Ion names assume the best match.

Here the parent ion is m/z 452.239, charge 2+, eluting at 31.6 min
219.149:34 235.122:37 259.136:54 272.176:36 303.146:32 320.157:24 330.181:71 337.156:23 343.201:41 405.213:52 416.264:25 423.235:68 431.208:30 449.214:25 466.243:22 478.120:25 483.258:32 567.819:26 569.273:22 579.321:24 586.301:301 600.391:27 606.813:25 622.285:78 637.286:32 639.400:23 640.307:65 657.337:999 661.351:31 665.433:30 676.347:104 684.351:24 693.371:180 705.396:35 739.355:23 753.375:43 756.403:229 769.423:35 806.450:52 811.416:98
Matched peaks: 219.15 (a2) | 259.14 (y2-NH3) | 423.24 (y3) | 569.27 (y4-NH3) | 586.30 (y4) | 640.31 (y5-NH3) | 657.34 (y5) | 756.40 (y6)
Top candidate: FVAYFTR
Estimated confidence: near certain
Chemical formula: C45H62N10O10; Theoretical neutral mass: 902.4650 Da; Intensity explained: 56%; Organism: Flavobacterium johnsoniae; Order not fixed by the main ion series: F5-R7

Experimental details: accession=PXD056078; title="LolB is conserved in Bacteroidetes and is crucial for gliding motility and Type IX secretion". The sample was obtained from Flavobacterium johnsoniae. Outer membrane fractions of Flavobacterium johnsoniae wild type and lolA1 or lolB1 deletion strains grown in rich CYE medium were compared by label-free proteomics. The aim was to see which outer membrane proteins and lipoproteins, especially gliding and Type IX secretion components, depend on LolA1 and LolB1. The proteins underwent trypsin digestion. The mass spectrometer was timsTOF Pro.